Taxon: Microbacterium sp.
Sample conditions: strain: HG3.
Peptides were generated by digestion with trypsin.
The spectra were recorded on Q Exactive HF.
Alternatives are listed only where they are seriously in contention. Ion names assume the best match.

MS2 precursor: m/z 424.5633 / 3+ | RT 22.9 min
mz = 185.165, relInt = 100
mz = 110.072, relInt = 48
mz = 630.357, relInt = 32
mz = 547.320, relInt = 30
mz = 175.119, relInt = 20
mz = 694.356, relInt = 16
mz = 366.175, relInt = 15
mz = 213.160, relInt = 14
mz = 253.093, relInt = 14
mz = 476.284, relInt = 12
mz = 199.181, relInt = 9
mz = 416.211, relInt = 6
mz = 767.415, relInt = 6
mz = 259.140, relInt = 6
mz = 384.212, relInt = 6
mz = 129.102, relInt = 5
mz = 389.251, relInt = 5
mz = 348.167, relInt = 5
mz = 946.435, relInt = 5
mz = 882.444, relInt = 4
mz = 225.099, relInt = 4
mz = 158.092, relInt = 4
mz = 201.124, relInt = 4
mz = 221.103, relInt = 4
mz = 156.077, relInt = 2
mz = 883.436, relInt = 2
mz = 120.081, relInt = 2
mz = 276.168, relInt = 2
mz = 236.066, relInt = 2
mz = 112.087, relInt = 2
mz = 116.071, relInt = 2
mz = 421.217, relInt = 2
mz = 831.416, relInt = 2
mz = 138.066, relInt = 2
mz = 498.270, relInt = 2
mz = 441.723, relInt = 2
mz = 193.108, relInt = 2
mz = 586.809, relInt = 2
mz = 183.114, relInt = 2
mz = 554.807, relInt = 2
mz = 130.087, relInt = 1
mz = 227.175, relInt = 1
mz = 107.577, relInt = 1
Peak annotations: 110.072: imm. H, 112.087: imm. R-NH3, 158.092: y1-NH3, 175.119: y1, 183.114: internal SL-H2O, 185.165: a2, 199.181: internal IL-CO, 201.124: internal SL, 213.160: b2, 225.099: internal DH-CO, 227.175: internal IL, 253.093: internal DH, 259.140: y2-NH3, 276.168: y2, 366.175: internal LDH, 384.212: y7-CH4SO 2+, 389.251: y3, 416.211: y7 2+, 476.284: y4, 547.320: y5, 554.807: y10-CH4SO 2+, 586.809: y10 2+, 630.357: y6-CH4SO, 694.356: y6, 767.415: y7-CH4SO, 831.416: y7, 882.444: y8-CH4SO, 883.436: b8, 946.435: y8
Call: VILDHM[Oxidation]ASLTR
Certainty: very strong, 99%
Modified residues: oxidation on M6 | Calculated monoisotopic mass: 1270.6704 Da | Precursor error: -1.8 ppm | Explained intensity: 92% | Bonds covered: 10 of 10 | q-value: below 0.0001 | Neutral mass: 1270.668 Da | Order not fixed by the main ion series: none